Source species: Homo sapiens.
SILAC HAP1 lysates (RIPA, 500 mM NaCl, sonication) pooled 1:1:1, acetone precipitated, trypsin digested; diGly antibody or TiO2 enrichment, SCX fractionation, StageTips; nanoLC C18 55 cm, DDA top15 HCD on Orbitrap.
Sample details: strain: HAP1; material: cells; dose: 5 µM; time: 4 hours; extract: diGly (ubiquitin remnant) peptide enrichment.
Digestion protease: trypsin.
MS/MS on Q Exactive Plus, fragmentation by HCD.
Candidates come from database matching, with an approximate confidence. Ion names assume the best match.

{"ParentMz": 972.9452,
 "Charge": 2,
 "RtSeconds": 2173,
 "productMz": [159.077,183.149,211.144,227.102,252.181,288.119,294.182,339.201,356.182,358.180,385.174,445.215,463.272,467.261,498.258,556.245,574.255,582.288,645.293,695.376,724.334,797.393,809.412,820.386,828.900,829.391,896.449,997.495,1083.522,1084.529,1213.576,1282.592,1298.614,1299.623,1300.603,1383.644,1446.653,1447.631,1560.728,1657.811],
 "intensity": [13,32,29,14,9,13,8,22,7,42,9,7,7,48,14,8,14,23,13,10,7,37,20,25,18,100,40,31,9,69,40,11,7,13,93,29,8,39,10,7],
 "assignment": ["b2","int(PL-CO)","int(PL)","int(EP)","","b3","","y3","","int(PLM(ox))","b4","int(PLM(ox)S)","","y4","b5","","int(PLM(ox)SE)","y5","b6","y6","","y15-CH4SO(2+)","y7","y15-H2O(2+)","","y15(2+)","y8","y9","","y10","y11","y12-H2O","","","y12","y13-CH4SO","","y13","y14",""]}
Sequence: TGEPLM(ox)SESTSNIDQGPR(+10)
How sure: very strong, 99%
Other possibilities: none close
Formula: C71[13C]6H127N19[15N]4O33S; Calculated mass: 1943.8770 Da; Mass error: -0.6 ppm; Intensity explained: 89%; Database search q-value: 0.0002; Organism: Homo sapiens